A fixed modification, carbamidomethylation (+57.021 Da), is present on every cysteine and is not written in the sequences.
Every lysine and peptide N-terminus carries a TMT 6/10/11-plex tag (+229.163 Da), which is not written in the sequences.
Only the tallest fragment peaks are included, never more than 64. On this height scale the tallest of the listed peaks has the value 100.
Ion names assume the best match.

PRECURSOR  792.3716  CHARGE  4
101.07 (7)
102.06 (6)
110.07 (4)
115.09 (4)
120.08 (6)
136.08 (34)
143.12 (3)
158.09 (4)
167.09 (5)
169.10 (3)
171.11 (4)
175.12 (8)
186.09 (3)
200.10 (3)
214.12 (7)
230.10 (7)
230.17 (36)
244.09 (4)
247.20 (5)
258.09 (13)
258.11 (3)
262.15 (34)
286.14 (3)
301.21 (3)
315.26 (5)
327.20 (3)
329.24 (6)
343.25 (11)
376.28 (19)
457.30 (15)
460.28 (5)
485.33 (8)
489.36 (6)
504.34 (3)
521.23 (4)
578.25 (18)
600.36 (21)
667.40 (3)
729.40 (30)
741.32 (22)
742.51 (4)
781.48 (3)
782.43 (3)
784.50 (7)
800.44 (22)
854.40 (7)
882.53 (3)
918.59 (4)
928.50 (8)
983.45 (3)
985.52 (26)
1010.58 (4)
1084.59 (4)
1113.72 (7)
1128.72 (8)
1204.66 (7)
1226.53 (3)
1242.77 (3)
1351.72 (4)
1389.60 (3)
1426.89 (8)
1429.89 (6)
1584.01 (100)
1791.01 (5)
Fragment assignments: 175.12 y1+ +R | 262.15 y2+ +S | 521.23 y5+ +GSD | 578.25 y6+ +G | 741.32 y7+ +Y | 854.40 y8+ +I | 983.45 y9+ +E | 1226.53 y11+ +DQ | 1389.60 y12+ +Y | 301.21 b1+ +A | 485.33 b3+ +AL | 600.36 b4+ +D | 729.40 b5+ +E | 800.44 b6+ +A | 928.50 b7+ +Q | 985.52 b8+ +G | 1084.59 b9+ +V | 158.09 y1-NH3+ | 782.43 b6-H2O+ | 143.12 GL-CO internal | 171.11 GL internal | 186.09 QG internal | 200.10 AQ internal | 214.12 GVG internal | 244.09 DQ internal | 258.11 QE internal | 286.14 GLD internal | 327.20 GVGL internal | 101.07 Q immonium | 102.06 E immonium | 136.08 Y immonium | 230.17 intact tag
Shortlist:
1. AALDEAQGVGLDSTGYYDQEIYGGSDSR | 0.99
Mass error: -0.1 ppm; Intensity explained: 54%; Bond coverage: 17 of 27; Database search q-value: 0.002; Observed mass: 3165.457 Da

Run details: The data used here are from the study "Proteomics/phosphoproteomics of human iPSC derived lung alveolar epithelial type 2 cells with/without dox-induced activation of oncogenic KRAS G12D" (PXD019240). Taxonomy: Homo sapiens. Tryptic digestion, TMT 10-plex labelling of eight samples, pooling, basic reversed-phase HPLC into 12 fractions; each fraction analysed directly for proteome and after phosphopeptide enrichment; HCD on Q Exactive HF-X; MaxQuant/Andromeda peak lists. Sample details: strain: iPSC line with NKX2-1 GFP and SFTPC tdTomato reporters; material: iPSC-derived alveolar epithelial type 2 cells; genotype: doxycycline-inducible KRAS G12D in AAVS1; extract: whole proteome; tmt mix: doxycycline vs vehicle. Enzyme: trypsin. The spectra were recorded on Q Exactive HF-X. These are deconvoluted peaks, so an ion of higher charge, the precursor included, can appear at its 1+ m/z.